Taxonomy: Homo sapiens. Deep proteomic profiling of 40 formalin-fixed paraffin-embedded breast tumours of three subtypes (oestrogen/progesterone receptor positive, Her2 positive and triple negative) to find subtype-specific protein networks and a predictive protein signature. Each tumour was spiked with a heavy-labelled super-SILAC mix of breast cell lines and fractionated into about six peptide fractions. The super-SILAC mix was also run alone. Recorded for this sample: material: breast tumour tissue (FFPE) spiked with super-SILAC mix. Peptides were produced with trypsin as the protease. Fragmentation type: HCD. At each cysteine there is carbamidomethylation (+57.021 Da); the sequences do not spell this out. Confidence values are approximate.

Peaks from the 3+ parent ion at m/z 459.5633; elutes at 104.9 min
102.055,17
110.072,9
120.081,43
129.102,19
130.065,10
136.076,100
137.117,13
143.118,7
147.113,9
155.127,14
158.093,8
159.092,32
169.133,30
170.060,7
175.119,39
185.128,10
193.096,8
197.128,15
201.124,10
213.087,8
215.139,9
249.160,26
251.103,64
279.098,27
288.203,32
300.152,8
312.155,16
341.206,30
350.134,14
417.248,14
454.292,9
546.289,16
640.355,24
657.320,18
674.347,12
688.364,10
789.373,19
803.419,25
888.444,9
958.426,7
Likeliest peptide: DYIPVDQEELR
Reliability: very high
Precursor mass error: +4.4 ppm
Share of listed intensity explained: 55%
Protein match: Cytoplasmic dynein 1 heavy chain 1 (DYNC1H1, Q14204)
Taxon: Homo sapiens
Measured neutral mass: 1375.668 Da
Residues whose order the peaks leave open: D1-Y2, I3-P4
Peak identities:
136.076  imm Y
251.103  a2
175.119  y1
288.203  y2
169.133  int(PV-CO)
279.098  b2
789.373  y6
657.320  y5-NH3
102.055  imm E
546.289  y4
312.155  int(PVD)
197.128  int(PV)
417.248  y3
674.347  y5
888.444  y7
158.093  y1-NH3